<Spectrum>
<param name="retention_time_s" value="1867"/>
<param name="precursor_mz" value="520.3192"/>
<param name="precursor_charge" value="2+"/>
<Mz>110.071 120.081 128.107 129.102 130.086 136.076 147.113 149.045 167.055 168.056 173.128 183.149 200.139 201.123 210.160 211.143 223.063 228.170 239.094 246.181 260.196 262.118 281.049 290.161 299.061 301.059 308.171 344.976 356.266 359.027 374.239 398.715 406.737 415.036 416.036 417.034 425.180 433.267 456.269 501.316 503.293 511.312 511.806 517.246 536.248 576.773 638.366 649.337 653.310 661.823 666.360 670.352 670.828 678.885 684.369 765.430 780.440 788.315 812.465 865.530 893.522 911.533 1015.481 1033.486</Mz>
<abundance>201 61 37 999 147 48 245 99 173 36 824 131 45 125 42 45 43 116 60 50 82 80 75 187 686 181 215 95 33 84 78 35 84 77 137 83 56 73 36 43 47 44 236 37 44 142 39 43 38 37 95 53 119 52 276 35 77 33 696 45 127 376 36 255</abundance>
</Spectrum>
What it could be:
  KVKYFNIK: high, 99%
Mods: none; Formula: C51H82N12O11; Bond coverage: 6 of 7; Order taken from the database: Y4-F5
Identified fragments:
- y1 +K, 147.113
- y2 +I, 260.196
- y3 +N, 374.239
- y5 +YF, 684.369
- y6 +K, 812.465
- y6++, 406.737
- y7 +V, 911.533
- y7++, 456.269
- b2 +KV, 228.170
- b3 +K, 356.266
- b6 +YFN, 780.440
- b7 +I, 893.522
- y1-H2O, 129.102
- y1-NH3, 130.086
- y4-H2O, 503.293
- b2-H2O, 210.160
- b2-NH3, 211.143
- b4-H2O, 501.316
- a7, 865.530
- parent-H2O++, 511.312
- parent-NH3++, 511.806
- YFN internal, 425.180
- imm(F), 120.081
- imm(Y), 136.076

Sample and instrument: organism=Homo sapiens. Digestion was done with trypsin. Ions fragmented via HCD.